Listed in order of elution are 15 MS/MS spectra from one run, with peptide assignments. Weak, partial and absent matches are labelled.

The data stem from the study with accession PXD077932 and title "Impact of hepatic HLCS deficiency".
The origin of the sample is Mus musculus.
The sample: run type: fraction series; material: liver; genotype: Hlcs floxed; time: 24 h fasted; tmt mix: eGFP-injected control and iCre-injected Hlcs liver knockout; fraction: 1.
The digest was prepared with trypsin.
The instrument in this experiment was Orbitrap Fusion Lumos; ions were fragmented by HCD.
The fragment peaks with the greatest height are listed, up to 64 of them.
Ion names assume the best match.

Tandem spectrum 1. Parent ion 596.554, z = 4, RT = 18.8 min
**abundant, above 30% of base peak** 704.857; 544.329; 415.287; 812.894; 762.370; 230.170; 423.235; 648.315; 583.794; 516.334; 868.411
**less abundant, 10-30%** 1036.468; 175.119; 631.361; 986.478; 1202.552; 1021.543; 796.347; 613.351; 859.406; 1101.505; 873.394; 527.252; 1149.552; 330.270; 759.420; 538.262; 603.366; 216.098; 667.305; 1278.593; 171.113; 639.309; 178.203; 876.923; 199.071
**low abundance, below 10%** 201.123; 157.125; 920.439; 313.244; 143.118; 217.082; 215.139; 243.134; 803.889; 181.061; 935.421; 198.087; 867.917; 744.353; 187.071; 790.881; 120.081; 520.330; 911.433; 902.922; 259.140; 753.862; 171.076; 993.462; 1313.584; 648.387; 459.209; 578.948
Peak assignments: 175.119 y1 +R | 423.235 y3 +FT | 538.262 y4 +D | 667.305 y5 +E | 796.347 y6 +E | 527.252 y8++ +TR | 583.794 y9++ +I | 648.315 y10++ +E | 704.857 y11++ +I | 762.370 y12++ +D | 812.894 y13++ +T | 876.923 y14++ +Q | 920.439 y15++ +S | 415.287 b2 +K(tmt)G | 544.329 b3 +E | 631.361 b4 +S | 759.420 b5 +Q | 259.140 y2-NH3 | 935.421 y7-NH3 | 1036.468 y8-NH3 | 1149.552 y9-NH3 | 1278.593 y10-NH3 | 639.309 y10-H2O++ | 753.862 y12-NH3++ | 803.889 y13-H2O++ | 867.917 y14-H2O++ | 868.411 y14-NH3++ | 911.433 y15-H2O++ | 613.351 b4-H2O | 330.270 a1 | 516.334 a3 | 603.366 a4 | 187.071 GE internal | 198.087 SQ-H2O internal | 199.071 ES-H2O internal | 215.139 IT internal | 216.098 SQ internal | 217.082 ES internal | 243.134 IE internal | 459.209 TDIE internal | 120.081 imm. F | 230.170 whole tag
Best hit: K(tmt)GESQTDIEITREEDFTR [99%]

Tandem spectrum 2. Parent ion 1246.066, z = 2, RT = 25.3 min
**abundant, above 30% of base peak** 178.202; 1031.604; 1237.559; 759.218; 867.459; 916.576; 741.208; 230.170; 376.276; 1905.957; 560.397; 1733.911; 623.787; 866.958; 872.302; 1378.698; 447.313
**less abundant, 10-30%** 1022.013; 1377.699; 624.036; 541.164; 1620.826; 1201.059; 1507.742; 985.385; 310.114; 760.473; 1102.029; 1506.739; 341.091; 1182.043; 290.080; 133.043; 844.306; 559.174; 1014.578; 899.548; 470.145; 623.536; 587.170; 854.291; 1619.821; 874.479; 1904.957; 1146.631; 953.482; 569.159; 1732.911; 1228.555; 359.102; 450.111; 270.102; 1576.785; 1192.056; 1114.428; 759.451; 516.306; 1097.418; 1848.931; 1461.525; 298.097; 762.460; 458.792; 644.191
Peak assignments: 376.276 y1 +K(tmt) | 447.313 y2 +A | 560.397 y3 +L | 760.473 y5 +AE | 916.576 y6 +R | 1031.604 y7 +D | 1146.631 y8 +D | 1377.699 y10 +C(cam)A | 1506.739 y11 +E | 1619.821 y12 +L | 1732.911 y13 +L | 866.958 y13++ | 1904.957 y15 +GD | 290.080 b2 +EC(cam) | 450.111 b3 +C(cam) | 587.170 b4 +H | 644.191 b5 +G | 759.218 b6 +D | 872.302 b7 +L | 985.385 b8 +L | 1114.428 b9 +E | 899.548 y6-NH3 | 1014.578 y7-NH3 | 569.159 b4-H2O | 741.208 b6-H2O | 854.291 b7-H2O | 559.174 a4 | 844.306 a7 | 1237.559 prec-NH3++ | 270.102 C(cam)H-CO internal | 298.097 C(cam)H internal | 310.114 HGD internal | 470.145 C(cam)HGD internal | 133.043 imm. C(cam) | 230.170 whole tag | 867.459 y13++ 13C | 1378.698 y10 13C | 1507.742 y11 13C | 1620.826 y12 13C
Best hit: EC(cam)C(cam)HGDLLEC(cam)ADDRAELAK(tmt) [99%]

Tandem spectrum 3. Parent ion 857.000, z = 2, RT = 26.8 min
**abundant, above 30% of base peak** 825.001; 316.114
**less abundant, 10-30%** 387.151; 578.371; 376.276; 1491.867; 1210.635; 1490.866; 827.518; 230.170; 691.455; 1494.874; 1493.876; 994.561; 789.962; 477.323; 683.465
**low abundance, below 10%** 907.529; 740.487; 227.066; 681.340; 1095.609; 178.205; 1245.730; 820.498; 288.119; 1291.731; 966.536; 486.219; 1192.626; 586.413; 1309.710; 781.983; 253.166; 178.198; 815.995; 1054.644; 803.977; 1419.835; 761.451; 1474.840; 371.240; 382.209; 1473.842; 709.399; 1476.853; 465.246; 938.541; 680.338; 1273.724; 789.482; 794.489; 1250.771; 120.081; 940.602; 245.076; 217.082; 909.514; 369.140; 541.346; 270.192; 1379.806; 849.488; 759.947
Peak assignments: 376.276 y1 +K(tmt) | 586.413 y3 +PL | 683.465 y4 +P | 740.487 y5 +G | 827.518 y6 +S | 940.602 y7 +I | 1054.644 y8 +N | 270.192 b2 +LR | 1250.771 y10-CH4SO | 1379.806 y11-CH4SO | 253.166 b2-NH3 | 382.209 b3-NH3 | 709.399 b6-CH4SO | 909.514 b8-CH4SO | 966.536 b9-CH4SO | 1273.724 b12-CH4SO | 371.240 a3 | 825.001 prec-CH4SO++ | 230.170 whole tag
Best hit: LREM(ox)LNISGPPLK(tmt) [90%]

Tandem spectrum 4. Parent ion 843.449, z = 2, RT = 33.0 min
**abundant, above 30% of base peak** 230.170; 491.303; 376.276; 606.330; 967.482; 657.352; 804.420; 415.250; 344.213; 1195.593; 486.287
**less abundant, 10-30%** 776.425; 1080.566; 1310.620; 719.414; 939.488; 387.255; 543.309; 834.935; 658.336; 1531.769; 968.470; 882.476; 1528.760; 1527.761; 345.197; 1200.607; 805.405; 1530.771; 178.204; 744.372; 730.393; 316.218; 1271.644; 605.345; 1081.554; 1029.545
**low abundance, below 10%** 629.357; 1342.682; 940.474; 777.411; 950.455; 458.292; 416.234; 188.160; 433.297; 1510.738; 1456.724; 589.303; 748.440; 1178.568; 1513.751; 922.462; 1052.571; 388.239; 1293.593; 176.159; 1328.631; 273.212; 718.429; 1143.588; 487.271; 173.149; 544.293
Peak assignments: 376.276 y1 +K(tmt) | 491.303 y2 +D | 606.330 y3 +N(deam) | 719.414 y4 +I | 882.476 y5 +Y | 1029.545 y6 +F | 1143.588 y7 +N | 1200.607 y8 +G | 1271.644 y9 +A | 1342.682 y10 +A | 344.213 b1 +(tmt)-N | 415.250 b2 +A | 486.287 b3 +A | 543.309 b4 +G | 657.352 b5 +N | 804.420 b6 +F | 967.482 b7 +Y | 1080.566 b8 +I | 1195.593 b9 +N(deam) | 1310.620 b10 +D | 589.303 y3-NH3 | 950.455 b7-NH3 | 1178.568 b9-NH3 | 1293.593 b10-NH3 | 316.218 a1 | 387.255 a2 | 458.292 a3 | 629.357 a5 | 776.425 a6 | 939.488 a7 | 1052.571 a8 | 834.935 prec-NH3++ | 230.170 whole tag
Best hit: (tmt)-NAAGNFYIN(deam)DK(tmt) [99%]

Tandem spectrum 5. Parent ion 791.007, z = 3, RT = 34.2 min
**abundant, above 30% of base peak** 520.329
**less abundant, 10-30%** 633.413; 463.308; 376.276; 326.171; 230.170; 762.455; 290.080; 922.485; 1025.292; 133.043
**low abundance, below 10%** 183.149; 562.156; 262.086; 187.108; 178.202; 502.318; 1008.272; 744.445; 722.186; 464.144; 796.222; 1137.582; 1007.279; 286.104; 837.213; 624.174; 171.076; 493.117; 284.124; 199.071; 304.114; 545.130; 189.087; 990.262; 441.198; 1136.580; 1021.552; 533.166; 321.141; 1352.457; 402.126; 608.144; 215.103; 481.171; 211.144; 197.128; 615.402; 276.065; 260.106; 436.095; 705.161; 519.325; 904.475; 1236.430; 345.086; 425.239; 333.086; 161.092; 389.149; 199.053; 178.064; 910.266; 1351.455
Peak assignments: 376.276 y1 +K(tmt) | 463.308 y2 +S | 520.329 y3 +G | 633.413 y4 +I | 762.455 y5 +E | 922.485 y6 +C(cam) | 1021.552 y7 +V | 1136.580 y8 +D | 189.087 b2 +ST | 304.114 b3 +D | 464.144 b4 +C(cam) | 624.174 b5 +C(cam) | 796.222 b7 +GD | 910.266 b8 +N | 1025.292 b9 +D | 502.318 y3-H2O | 615.402 y4-H2O | 744.445 y5-H2O | 904.475 y6-H2O | 171.076 b2-H2O | 286.104 b3-H2O | 1007.279 b9-H2O | 1008.272 b9-NH3 | 161.092 a2 | 183.149 PI-CO internal | 187.108 DV-CO internal | 211.144 PI internal | 215.103 DV internal | 260.106 VC(cam) internal | 262.086 C(cam)E-CO internal | 276.065 DC(cam) internal | 290.080 C(cam)E internal | 326.171 DPI internal | 333.086 C(cam)GD internal | 389.149 VC(cam)E internal | 402.126 GDND internal | 425.239 PIDV internal | 436.095 DC(cam)C(cam) internal | 441.198 DPID internal | 493.117 DC(cam)C(cam)G internal | 133.043 imm. C(cam) | 230.170 whole tag | 1137.582 y8 13C
Best hit: STDC(cam)C(cam)GDNDPIDVC(cam)EIGSK(tmt) [99%]

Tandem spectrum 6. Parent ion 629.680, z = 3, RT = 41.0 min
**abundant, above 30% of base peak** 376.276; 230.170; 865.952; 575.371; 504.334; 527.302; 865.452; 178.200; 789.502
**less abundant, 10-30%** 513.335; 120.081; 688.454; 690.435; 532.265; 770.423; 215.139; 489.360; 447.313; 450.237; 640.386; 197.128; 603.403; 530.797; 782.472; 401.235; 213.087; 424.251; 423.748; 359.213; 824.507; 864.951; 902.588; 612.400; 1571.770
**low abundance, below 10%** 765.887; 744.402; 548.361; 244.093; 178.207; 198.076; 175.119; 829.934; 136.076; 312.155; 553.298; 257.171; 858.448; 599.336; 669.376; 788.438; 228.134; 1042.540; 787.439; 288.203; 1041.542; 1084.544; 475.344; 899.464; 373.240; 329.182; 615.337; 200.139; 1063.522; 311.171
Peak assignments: 376.276 y1 +K(tmt) | 447.313 y2 +A | 548.361 y3 +T | 824.507 y5 +LY | 530.797 y7++ +VD(na) | 401.235 b2 +(tmt)-GN | 599.336 b4 +PT | 1063.522 b8 | 373.240 a2 | 136.076 imm. Y | 230.170 whole tag
Best hit: (tmt)-GNPTVEVDLYTAK(tmt) plus a sodium ion in place of a proton (+21.982 Da), site not determined [90%]

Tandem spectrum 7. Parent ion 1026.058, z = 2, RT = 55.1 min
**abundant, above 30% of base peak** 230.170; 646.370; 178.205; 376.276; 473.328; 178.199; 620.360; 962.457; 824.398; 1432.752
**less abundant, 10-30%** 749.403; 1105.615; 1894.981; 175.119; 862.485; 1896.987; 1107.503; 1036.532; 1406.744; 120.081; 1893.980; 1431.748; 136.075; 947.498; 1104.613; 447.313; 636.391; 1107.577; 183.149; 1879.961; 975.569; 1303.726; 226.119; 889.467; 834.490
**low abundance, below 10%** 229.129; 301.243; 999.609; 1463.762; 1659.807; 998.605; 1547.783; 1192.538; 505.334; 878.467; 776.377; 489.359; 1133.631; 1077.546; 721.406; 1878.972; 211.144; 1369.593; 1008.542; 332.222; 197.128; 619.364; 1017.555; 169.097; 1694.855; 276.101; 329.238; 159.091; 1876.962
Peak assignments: 175.119 y1 +R | 646.370 y6 | 947.498 y9 +VSD | 1431.748 y13 | 505.334 b2 +(tmt)-KF | 620.360 b3 +D | 749.403 b4 +E | 862.485 b5 +I | 975.569 b6 +L | 1104.613 b7 +E | 229.129 y2-NH3 | 721.406 a4 | 834.490 a5 | 120.081 imm. F | 230.170 whole tag
Best hit: (tmt)-KFDEILEVSDGIMVAR [60%]; or K(tmt)FDEILEVSDGIMVAR [25%]
The doubt is over which residue is modified.

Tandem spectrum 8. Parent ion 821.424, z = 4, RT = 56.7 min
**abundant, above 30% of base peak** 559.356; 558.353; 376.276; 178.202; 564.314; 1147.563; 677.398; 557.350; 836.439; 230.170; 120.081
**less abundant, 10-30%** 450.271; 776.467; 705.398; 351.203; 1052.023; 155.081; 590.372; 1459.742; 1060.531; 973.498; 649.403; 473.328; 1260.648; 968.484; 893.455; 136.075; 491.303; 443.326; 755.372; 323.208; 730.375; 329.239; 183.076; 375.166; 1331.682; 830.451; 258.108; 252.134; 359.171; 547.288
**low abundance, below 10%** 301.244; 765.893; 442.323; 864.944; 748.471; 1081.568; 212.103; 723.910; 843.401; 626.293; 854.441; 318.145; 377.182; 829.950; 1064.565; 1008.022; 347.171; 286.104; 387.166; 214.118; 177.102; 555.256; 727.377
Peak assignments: 376.276 y1 +K(tmt) | 491.303 y2 +D | 590.372 y3 +V | 705.398 y4 +D | 836.439 y5 +M | 973.498 y6 +H | 1060.531 y7 +S | 1147.563 y8 +S | 1260.648 y9 +I | 1331.682 y10 +A | 1459.742 y12 +GA | 730.375 y12++ | 765.893 y13++ +A | 864.944 y15++ +PT | 893.455 y16++ +G | 1052.023 y19++ +PGY | 258.108 b3 +EAG | 755.372 b8 | 854.441 b9 +V | 968.484 b10 +N | 1081.568 b11 +I | 183.076 b2-H2O | 387.166 b4-H2O | 727.377 a8 | 252.134 PPG internal | 318.145 PGY internal | 351.203 PPGV internal | 375.166 PGYG internal | 450.271 PPGVV internal | 564.314 PPGVVN internal | 120.081 imm. F | 136.075 imm. Y | 230.170 whole tag
Best hit: EAGFPPGVVNIVPGYGPTAGAAISSHMDVDK(tmt) [99%]

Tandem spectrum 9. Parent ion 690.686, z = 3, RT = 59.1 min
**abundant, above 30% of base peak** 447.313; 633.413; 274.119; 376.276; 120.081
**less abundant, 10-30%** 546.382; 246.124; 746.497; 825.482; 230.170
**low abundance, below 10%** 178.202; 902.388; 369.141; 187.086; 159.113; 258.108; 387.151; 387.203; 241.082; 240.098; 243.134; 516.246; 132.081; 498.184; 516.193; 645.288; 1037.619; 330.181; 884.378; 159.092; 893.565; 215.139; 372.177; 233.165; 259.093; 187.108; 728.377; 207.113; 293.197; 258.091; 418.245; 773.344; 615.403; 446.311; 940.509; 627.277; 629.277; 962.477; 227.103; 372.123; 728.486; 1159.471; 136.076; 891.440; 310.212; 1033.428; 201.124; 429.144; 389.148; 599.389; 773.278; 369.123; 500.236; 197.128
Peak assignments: 376.276 y1 +K(tmt) | 447.313 y2 +A | 546.382 y3 +V | 633.413 y4 +S | 746.497 y5 +L | 893.565 y6 +F | 1037.619 y8 +GS | 274.119 b2 +SW | 387.203 b3 +I | 516.246 b4 +E | 645.288 b5 +E | 773.344 b6 +Q | 902.388 b7 +E | 1033.428 b8 +M | 615.403 y4-H2O | 728.486 y5-H2O | 627.277 b5-H2O | 884.378 b7-H2O | 1159.471 b10-H2O | 246.124 a2 | 159.113 SV-CO internal | 187.108 SV internal | 201.124 LS internal | 215.139 IE-CO internal | 240.098 EQ-H2O internal | 241.082 EE-H2O internal | 243.134 IE internal | 258.108 EQ internal | 259.093 EE internal | 369.141 EEQ-H2O internal | 372.177 IEE internal | 387.151 EEQ internal | 389.148 QEM internal | 500.236 IEEQ internal | 516.193 EEQE internal | 120.081 imm. F | 159.092 imm. W | 230.170 whole tag
Best hit: SWIEEQEMGSFLSVAK(tmt) [99%]

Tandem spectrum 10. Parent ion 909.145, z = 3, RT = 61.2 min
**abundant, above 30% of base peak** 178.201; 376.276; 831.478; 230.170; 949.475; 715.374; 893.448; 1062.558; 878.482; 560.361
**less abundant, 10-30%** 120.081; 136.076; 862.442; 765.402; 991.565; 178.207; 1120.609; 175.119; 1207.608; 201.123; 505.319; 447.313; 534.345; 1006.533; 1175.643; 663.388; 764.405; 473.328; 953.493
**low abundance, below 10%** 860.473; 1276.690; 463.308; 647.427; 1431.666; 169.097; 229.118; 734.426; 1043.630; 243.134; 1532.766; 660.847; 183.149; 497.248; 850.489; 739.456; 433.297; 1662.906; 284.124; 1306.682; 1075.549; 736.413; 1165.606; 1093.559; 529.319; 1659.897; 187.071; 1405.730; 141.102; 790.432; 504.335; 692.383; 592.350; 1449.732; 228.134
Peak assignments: 175.119 y1 +R | 715.374 y7 | 862.442 y8 +F | 949.475 y9 +S | 1062.558 y10 +I | 1175.643 y11 +I | 1276.690 y12 +T | 1405.730 y13 +E | 497.248 b4 | 764.405 b7 +GPL | 893.448 b8 +E | 1006.533 b9 +I | 1093.559 b10 +S | 1207.608 b11 +N | 660.847 b12++ +L | 1449.732 b13 +E | 1075.549 b10-H2O | 1532.766 b14-H2O | 736.413 a7 | 284.124 PEG internal | 120.081 imm. F
Best hit: RNPEGPLEISNLETIISFPGGESLR [99%]

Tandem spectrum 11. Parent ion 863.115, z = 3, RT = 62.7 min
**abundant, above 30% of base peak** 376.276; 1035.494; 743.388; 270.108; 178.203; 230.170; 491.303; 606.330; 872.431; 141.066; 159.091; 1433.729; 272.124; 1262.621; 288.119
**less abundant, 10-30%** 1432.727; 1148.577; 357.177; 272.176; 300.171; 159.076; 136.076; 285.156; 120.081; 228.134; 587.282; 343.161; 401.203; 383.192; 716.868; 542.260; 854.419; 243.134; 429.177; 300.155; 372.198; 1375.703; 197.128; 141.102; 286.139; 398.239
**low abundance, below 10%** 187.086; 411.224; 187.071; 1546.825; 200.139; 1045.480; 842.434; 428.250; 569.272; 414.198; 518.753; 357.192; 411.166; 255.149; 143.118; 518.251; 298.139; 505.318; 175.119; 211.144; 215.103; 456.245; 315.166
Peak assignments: 376.276 y1 +K(tmt) | 491.303 y2 +D | 606.330 y3 +D | 743.388 y4 +H | 372.198 y4++ | 872.431 y5 +E | 1035.494 y6 +Y | 518.251 y6++ | 1148.577 y7 +I | 1262.621 y8 +N | 1375.703 y9 +L | 1432.727 y10 +G | 716.868 y10++ | 159.076 b2 +GT | 288.119 b3 +E | 401.203 b4 +L | 587.282 b5 +W | 854.419 y5-H2O | 141.066 b2-H2O | 270.108 b3-H2O | 383.192 b4-H2O | 569.272 b5-H2O | 187.071 DA internal | 200.139 LN-CO internal | 215.103 VD internal | 228.134 LN internal | 243.134 EL internal | 272.124 GVD internal | 272.176 LW-CO internal | 285.156 GLN internal | 286.139 VDA internal | 300.155 DAL internal | 300.171 LW internal | 343.161 GVDA internal | 357.177 DALG internal | 357.192 WLG internal | 398.239 LGLN internal | 136.076 imm. Y | 159.091 imm. W | 230.170 whole tag | 518.753 y6++ 13C | 1433.729 y10 13C
Best hit: GTELWLGVDALGLNIYEHDDK(tmt) [99%]

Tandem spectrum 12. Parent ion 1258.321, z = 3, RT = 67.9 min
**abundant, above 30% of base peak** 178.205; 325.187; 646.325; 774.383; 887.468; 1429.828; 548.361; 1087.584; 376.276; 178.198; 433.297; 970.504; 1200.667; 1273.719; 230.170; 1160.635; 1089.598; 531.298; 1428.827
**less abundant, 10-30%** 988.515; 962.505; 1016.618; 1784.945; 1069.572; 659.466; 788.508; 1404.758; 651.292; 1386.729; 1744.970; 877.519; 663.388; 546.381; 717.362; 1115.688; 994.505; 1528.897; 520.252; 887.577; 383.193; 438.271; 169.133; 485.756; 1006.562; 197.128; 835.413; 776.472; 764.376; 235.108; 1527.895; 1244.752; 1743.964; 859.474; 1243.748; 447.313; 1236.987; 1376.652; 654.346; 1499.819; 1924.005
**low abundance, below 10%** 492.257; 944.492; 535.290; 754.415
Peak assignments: 376.276 y1 +K(tmt) | 447.313 y2 +A | 548.361 y3 +T | 663.388 y4 +D | 776.472 y5 +I | 877.519 y6 +T | 1006.562 y7 +E | 994.505 y16++ | 531.298 b3 +(tmt)-SVD | 646.325 b4 +D | 717.362 b5 +A | 774.383 b6 +G | 887.468 b7 +I | 988.515 b8 +T | 1087.584 b9 +V | 1200.667 b10 +I | 1386.729 b12 +GE | 1499.819 b13 +L | 1784.945 b16 +GLD | 1089.598 y8-CH4SO | 1160.635 y9-CH4SO | 1273.719 y10-CH4SO | 1404.758 y11-CH4SO | 1924.005 y16-CH4SO | 962.505 y16-CH4SO++ | 970.504 b8-H2O | 1069.572 b9-H2O | 859.474 a7 | 383.193 GLDP internal | 520.252 PGLDH internal | 651.292 PGLDHM internal | 230.170 whole tag
Best hit: (tmt)-SVDDAGITVIGELGLDPGLDHMLAM(ox)ETIDTAK(tmt) selected as M+1 [55%]; or (tmt)-SVDDAGITVIGELGLDPGLDHM(ox)LAMETIDTAK(tmt) selected as M+1 [35%]; or (tmt)-SVDDAGITVIGELGLDP(ox)GLDHMLAMETIDTAK(tmt) selected as M+1 [5%]
The doubt is over which residue is modified.

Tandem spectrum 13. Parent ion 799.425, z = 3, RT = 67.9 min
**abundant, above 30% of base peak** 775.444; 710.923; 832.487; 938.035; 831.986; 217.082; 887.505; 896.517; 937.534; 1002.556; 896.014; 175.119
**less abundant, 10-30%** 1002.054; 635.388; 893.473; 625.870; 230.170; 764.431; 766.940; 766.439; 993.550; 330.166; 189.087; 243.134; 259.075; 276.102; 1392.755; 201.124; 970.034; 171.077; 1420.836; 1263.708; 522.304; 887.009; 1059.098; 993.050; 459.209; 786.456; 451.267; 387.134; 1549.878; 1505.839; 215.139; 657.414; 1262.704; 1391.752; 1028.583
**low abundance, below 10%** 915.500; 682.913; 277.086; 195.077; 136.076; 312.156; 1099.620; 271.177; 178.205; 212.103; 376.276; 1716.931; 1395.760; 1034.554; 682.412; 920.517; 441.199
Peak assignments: 175.119 y1 +R | 451.267 y3 +YL | 522.304 y4 +A | 635.388 y5 +L | 764.431 y6 +E | 893.473 y7 +E | 625.870 y8++ +K(tmt) | 682.412 y9++ +L | 1420.836 y10 +G | 710.923 y10++ | 1549.878 y11 +E | 775.444 y11++ | 831.986 y12++ +I | 896.014 y13++ +Q | 217.082 b2 +TD | 330.166 b3 +L | 459.209 b4 +E | 271.177 y2-NH3 | 766.439 y11-H2O++ | 887.009 y13-H2O++ | 887.505 y13-NH3++ | 312.156 b3-H2O | 441.199 b4-H2O | 189.087 a2 | 215.139 LE-CO internal | 243.134 LE internal | 259.075 EM(ox)-H2O internal | 276.102 M(ox)Q internal | 277.086 EM(ox) internal | 657.414 EGLK(tmt) internal | 136.076 imm. Y | 230.170 whole tag | 682.913 y9++ 13C | 766.940 y11-H2O++ 13C | 832.487 y12++ 13C | 896.517 y13++ 13C
Best hit: TDLEM(ox)QIEGLK(tmt)EELAYLR [99%]

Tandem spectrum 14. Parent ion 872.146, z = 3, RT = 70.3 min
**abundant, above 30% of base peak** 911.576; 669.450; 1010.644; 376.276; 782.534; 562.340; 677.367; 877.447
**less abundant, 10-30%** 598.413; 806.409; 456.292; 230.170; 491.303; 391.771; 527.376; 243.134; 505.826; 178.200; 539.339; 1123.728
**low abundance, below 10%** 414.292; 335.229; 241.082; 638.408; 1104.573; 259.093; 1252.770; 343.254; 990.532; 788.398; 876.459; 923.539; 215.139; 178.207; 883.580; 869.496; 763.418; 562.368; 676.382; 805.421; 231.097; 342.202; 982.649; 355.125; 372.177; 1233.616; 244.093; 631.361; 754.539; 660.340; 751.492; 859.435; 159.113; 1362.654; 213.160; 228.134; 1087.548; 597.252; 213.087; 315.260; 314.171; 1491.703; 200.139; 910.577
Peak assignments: 376.276 y1 +K(tmt) | 491.303 y2 +D | 562.340 y3 +A | 677.367 y4 +N(deam) | 806.409 y5 +E | 877.447 y6 +A | 990.532 y7 +L | 1104.573 y8 +N | 1233.616 y9 +E | 1362.654 y10 +E | 1491.703 y11 +E | 343.254 b1 +(tmt)-I | 414.292 b2 +A | 527.376 b3 +I | 598.413 b4 +A | 669.450 b5 +A | 782.534 b6 +L | 911.576 b7 +E | 1010.644 b8 +V | 1123.728 b9 +L | 1252.770 b10 +E | 660.340 y4-NH3 | 788.398 y5-H2O | 859.435 y6-H2O | 1087.548 y8-NH3 | 315.260 a1 | 754.539 a6 | 883.580 a7 | 982.649 a8 | 200.139 NL-CO internal | 213.160 VL internal | 215.139 LE-CO internal | 228.134 NL internal | 231.097 EE-CO internal | 241.082 EE-H2O internal | 243.134 LE internal | 244.093 EN internal | 259.093 EE internal | 314.171 ALE internal | 342.202 LEV internal | 372.177 LEE internal | 230.170 whole tag
Best hit: (tmt)-IAIAALEVLEEENLAEN(deam)ADK(tmt) [99%]

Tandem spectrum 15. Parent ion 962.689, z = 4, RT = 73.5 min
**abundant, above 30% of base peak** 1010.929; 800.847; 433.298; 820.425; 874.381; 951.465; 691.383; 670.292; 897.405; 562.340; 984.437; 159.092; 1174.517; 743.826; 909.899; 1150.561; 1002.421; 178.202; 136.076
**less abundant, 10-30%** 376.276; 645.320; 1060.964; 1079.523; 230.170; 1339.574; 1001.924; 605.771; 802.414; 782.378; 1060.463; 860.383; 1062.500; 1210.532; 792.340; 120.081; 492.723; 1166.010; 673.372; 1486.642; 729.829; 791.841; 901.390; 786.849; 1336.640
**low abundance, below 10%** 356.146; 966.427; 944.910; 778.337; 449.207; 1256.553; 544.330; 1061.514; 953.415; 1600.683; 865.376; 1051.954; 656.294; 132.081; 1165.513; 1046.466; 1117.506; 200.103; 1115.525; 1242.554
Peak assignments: 376.276 y1 +K(tmt) | 433.298 y2 +G | 562.340 y3 +E | 691.383 y4 +E | 820.425 y5 +E | 951.465 y6 +M | 1079.523 y7 +Q | 1150.561 y8 +A | 1336.640 y9 +W | 645.320 b3 +(tmt)-WND | 782.378 b4 +H | 897.405 b5 +D | 449.207 b5++ | 984.437 b6 +S | 492.723 b6++ | 1210.532 b8 +PE | 605.771 b8++ | 1339.574 b9 +E | 670.292 b9++ | 1486.642 b10 +F | 743.826 b10++ | 1600.683 b11 +N | 800.847 b11++ | 874.381 b12++ +F | 909.899 b13++ +A | 953.415 b14++ +S | 1010.929 b15++ +D | 1060.463 b16++ +V | 1174.517 b18++ +LD | 544.330 y3-H2O | 673.372 y4-H2O | 802.414 y5-H2O | 1061.514 y7-H2O | 1062.500 y7-NH3 | 966.427 b6-H2O | 791.841 b11-H2O++ | 792.340 b11-NH3++ | 865.376 b12-H2O++ | 901.390 b13-NH3++ | 944.910 b14-NH3++ | 1001.924 b15-H2O++ | 1002.421 b15-NH3++ | 1051.954 b16-NH3++ | 1165.513 b18-H2O++ | 1166.010 b18-NH3++ | 200.103 AQ internal | 356.146 PEE internal | 120.081 imm. F | 136.076 imm. Y | 159.092 imm. W | 230.170 whole tag | 1060.964 b16++ 13C
Best hit: (tmt)-WNDHDSPEEFNFASDVLDYWAQMEEEGK(tmt) selected as M+1 [99%]